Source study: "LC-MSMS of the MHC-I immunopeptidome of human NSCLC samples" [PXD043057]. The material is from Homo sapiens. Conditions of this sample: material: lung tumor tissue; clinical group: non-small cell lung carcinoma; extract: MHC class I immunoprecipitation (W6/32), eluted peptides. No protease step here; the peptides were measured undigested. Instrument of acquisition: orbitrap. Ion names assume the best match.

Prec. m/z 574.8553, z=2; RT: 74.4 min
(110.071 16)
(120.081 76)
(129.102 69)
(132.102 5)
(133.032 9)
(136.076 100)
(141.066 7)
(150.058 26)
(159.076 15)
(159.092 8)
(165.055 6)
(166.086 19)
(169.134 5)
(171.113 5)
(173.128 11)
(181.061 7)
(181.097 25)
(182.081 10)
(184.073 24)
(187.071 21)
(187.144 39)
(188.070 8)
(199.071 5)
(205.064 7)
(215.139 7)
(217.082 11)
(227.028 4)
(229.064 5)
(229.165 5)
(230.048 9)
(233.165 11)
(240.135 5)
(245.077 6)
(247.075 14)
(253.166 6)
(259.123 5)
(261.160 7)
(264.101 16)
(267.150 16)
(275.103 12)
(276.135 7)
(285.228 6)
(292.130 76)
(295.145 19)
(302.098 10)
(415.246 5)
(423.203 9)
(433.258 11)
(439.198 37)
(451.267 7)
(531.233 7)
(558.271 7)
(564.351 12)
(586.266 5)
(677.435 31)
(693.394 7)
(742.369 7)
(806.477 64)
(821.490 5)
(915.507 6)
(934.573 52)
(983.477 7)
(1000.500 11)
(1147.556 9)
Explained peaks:
132.102,y1 +L
451.267,y3 +RY
564.351,y4 +L
677.435,y5 +I
806.477,y6 +E
934.573,y7 +K
215.139,b2 +TL
433.258,y3-H2O
187.144,a2
136.076,immonium Y
ID: TLKEILRYL (confidence 99%)
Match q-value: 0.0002; Source protein: DNA dC->dU-editing enzyme APOBEC-3B (APOBEC3B, Q9UH17); Residues: 184-192